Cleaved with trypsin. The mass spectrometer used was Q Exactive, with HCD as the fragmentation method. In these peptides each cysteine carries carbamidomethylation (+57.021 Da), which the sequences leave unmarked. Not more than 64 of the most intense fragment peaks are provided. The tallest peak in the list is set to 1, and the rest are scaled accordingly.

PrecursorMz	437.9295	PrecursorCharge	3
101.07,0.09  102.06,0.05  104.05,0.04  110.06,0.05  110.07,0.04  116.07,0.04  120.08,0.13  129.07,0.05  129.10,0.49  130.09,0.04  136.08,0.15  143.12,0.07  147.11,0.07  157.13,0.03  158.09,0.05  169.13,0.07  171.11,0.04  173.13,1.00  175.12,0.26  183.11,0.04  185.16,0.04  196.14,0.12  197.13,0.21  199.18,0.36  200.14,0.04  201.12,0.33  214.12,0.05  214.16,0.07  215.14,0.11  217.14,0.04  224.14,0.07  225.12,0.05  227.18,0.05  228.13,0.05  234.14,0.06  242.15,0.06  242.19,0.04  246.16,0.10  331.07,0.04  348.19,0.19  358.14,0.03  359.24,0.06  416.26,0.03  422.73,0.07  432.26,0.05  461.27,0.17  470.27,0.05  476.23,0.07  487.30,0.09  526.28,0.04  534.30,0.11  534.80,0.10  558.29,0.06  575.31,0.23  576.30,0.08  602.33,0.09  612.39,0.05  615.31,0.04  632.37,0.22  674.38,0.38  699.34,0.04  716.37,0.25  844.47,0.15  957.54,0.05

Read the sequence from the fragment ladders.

With m/z 437.9295 and charge 3+, the precursor has a neutral mass of 1310.767 Da.

Start at 19.018 (water plus a proton) and follow the y series from the C-terminus:
y1 175.12: +156.10 = R
y2 246.16: +71.04 = A
y3 359.24: +113.08 = L/I
y4 487.30: +128.06 = Q
y5 602.33: +115.03 = D
y6 716.37: +114.04 = N
y7 844.47: +128.10 = K
y8 957.54: +113.07 = L/I
Subtract the last y ion from the whole peptide (MH+): 354.23 = a gap, not read here

These steps get as far as [354.23 Da]LKNDQLAR, leaving the gaps open. Read L as L or I.

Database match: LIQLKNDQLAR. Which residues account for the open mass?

354.23 = LIQ (calculated 354.227)
Peptide mass: 1310.767 Da (calculated).

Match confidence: 0.99
Assignments: imm(Q) = 101.07, y1-NH3 = 158.09, y1 = 175.12, a2 = 199.18, b2 = 227.18, y2 = 246.16, NDQ internal = 358.14, y3 = 359.24, y7++ = 422.73, parent-NH3+++ = 432.26, y4-NH3 = 470.27, y4 = 487.30, y9-H2O++ = 534.30, y9-NH3++ = 534.80, y5 = 602.33, y6-NH3 = 699.34, y6 = 716.37, y7 = 844.47, y8 = 957.54